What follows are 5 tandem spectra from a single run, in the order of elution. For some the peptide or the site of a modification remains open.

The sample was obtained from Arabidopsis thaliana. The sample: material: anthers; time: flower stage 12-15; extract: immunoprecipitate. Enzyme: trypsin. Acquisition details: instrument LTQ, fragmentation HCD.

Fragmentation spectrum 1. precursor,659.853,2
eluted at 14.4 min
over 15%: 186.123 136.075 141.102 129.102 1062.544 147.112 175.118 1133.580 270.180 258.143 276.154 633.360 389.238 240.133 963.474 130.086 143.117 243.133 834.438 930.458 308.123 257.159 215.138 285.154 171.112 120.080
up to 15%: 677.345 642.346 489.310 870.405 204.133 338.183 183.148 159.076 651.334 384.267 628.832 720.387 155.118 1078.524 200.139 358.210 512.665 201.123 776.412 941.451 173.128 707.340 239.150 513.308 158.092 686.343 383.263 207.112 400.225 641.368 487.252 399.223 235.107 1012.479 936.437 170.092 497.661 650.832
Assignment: [Carbamidomethyl]-KAVENSPFLEK
Reliability: 0.85
Other candidates: K[Carbamidomethyl]AVENSPFLEK (prob. 0.05)
Mods: carbamidomethylation on the N-terminus
Molecular formula: C59H95N15O19
Matched intensity: 56%
Cleavages seen: 9 of 10
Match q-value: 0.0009
Precursor neutral mass: 1317.691 Da
Labelled peaks (first sequence): y1 (147.112); y2 (276.154); y3 (389.238); y5 (633.360); y6 (720.387); y7 (834.438); y8 (963.474); y9 (1062.544); y10 (1133.580); b1 (186.123); b2 (257.159); b6 (686.343); b8 (930.458); y1-H2O (129.102); y1-NH3 (130.086); y2-H2O (258.143); b2-H2O (239.150); b2-NH3 (240.133); parent-NH3²⁺ (651.334); AV-CO internal (143.117); AV internal (171.112); LE-CO internal (215.138); LE internal (243.133); PFL internal (358.210); PFLE internal (487.252); imm F (120.080)

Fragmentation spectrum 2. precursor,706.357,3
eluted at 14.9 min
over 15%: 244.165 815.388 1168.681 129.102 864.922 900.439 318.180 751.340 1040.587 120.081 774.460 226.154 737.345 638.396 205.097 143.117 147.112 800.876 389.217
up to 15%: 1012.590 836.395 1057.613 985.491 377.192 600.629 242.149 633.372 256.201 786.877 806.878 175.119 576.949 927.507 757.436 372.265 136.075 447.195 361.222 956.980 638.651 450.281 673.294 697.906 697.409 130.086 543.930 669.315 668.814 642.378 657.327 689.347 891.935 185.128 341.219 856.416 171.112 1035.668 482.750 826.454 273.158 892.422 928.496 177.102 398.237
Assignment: FGLAVGVHNEEGRD[Carbamidomethyl]EFRK
Reliability: 0.35
Other candidates: FGLAVGVHNEEGRDE[Carbamidomethyl]FRK (prob. 0.30); something else (prob. 0.35)
Precursor neutral mass: 2116.049 Da
Labelled peaks (first sequence): y1 (147.112); y3 (450.281); y7²⁺ (482.750); y10²⁺ (668.814); y11²⁺ (737.345); y12²⁺ (786.877); y13²⁺ (815.388); y14²⁺ (864.922); y15²⁺ (900.439); y15³⁺ (600.629); y16²⁺ (956.980); y17²⁺ (985.491); y17³⁺ (657.327); b2 (205.097); b3 (318.180); b4 (389.217); y1-H2O (129.102); y1-NH3 (130.086); y13-NH3²⁺ (806.878); y14-NH3²⁺ (856.416); y15-NH3²⁺ (891.935); a2 (177.102); a4 (361.222); GLA internal (242.149); GLAV internal (341.219); imm F (120.081); y10²⁺ iso1 (669.315)

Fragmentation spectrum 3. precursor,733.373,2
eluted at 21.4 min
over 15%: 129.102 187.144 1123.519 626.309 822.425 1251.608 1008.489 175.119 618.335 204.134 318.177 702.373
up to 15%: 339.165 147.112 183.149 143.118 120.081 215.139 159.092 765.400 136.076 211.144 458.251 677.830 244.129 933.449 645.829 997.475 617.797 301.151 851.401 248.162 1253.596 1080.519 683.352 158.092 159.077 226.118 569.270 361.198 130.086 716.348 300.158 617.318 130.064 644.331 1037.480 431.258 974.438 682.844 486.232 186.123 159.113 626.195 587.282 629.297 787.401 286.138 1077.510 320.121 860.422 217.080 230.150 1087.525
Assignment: TIKDE[Carbamidomethyl]GFGSLWR
Reliability: 0.75
Other candidates: something else (prob. 0.25)
Precursor neutral mass: 1464.731 Da
Labelled peaks: y1 (175.119); y2 (361.198); y5 (618.335); y6 (765.400); y7 (822.425); y8 (1008.489); y9 (1123.519); y10 (1251.608); y10²⁺ (626.309); y11²⁺ (682.844); b2 (215.139); y1-NH3 (158.092); y10-NH3²⁺ (617.797); a2 (187.144); KD internal (244.129); imm F (120.081); imm W (159.092); y11²⁺ iso1 (683.352)

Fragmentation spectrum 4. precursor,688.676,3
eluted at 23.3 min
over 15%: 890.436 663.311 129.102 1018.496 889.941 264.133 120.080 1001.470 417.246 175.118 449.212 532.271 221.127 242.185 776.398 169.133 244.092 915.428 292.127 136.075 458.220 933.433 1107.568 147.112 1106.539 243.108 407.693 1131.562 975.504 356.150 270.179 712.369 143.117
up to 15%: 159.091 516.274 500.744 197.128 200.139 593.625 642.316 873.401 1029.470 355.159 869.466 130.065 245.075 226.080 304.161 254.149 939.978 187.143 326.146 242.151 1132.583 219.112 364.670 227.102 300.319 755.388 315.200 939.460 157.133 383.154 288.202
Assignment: [Carbamidomethyl]-SFKPNNSTIQNLMDIER
Reliability: 0.65
Other candidates: something else (prob. 0.35)
Precursor neutral mass: 2063.006 Da
Labelled peaks: y1 (175.118); y2 (304.161); y3 (417.246); y4 (532.271); y5 (663.311); y6 (776.398); y7 (890.436); y8 (1018.496); b2 (292.127); b8 (933.433); y8-NH3 (1001.470); y8-H2O²⁺ (500.744); b6-NH3²⁺ (364.670); b7-H2O²⁺ (407.693); b8-H2O (915.428); b8-H2O²⁺ (458.220); a2 (264.133); IQ internal (242.151); QN internal (243.108); PNN internal (326.146); imm F (120.080)

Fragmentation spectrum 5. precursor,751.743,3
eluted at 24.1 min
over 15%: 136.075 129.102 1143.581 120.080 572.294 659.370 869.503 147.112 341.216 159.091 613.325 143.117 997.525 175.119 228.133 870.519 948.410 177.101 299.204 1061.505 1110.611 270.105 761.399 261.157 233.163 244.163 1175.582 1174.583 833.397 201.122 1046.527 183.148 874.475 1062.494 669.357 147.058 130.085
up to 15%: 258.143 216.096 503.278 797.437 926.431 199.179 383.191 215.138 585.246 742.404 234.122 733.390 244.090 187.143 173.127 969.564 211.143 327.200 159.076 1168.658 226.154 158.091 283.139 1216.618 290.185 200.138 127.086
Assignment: KKFETLSYLPD[Carbamidomethyl]LSDVELAK
Reliability: 0.40
Other candidates: something else (prob. 0.60)
Precursor neutral mass: 2252.207 Da
Labelled peaks: y1 (147.112); y7 (761.399); y8 (874.475); y9 (1046.527); y10 (1143.581); y10²⁺ (572.294); b2²⁺ (129.102); b8 (997.525); b9 (1110.611); y1-NH3 (130.085); y2-H2O (200.138); y2-NH3 (201.122); LPD[Carbamidomethyl] internal (383.191); PD[Carbamidomethyl]LSD internal (585.246); imm F (120.080); imm Y (136.075)